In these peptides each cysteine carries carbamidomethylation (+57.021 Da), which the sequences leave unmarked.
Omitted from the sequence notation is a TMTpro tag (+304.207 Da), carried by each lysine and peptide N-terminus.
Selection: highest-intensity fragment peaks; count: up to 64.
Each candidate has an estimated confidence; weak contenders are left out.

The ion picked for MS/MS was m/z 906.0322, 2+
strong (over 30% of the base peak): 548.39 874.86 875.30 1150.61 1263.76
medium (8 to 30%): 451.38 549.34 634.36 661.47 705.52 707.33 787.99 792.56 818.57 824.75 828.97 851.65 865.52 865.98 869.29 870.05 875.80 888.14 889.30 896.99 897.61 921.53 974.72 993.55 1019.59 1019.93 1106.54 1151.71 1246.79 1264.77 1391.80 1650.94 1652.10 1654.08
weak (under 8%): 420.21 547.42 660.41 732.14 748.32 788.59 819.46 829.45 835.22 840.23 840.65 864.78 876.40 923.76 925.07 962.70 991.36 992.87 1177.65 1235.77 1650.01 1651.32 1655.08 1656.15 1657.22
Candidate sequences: {"DLTALSNMLPK": "99%"}
Chemical formula: C68[13C]14H141N15[15N]4O23S
Mass error: -1.2 ppm
Cleavages seen: 8 of 10
Source protein: Aminopeptidase (ANPEP, F6VKN1)
Taxon: Macaca mulatta
Precursor neutral mass: 1810.050 Da
Explained peaks: 451.38 is y1; 548.39 is y2; 661.47 is y3; 792.56 is y4; 993.55 is y6; 1106.54 is y7; 1177.65 is y8; 1391.80 is y10; 420.21 is b1; 634.36 is b3; 705.52 is b4; 818.57 is b5; 1019.59 is b7; 1150.61 is b8; 1263.76 is b9; 1235.77 is a9; 896.99 is precursor-H2O^2+; 549.34 is y2 iso1; 819.46 is b5 iso1; 1151.71 is b8 iso1; 1264.77 is b9 iso1

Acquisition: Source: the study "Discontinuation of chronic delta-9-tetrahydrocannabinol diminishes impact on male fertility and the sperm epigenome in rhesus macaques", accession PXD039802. organism=Macaca mulatta. Recorded for this sample: run type: fraction series; material: seminal fluid; mixed conditions: pre-THC, moderate THC, heavy THC and post-discontinuation samples plus pooled reference. Enzyme used for proteolysis: trypsin. Measured on Orbitrap Fusion. Fragments were measured at unit resolution, so match them within 0.5 m/z.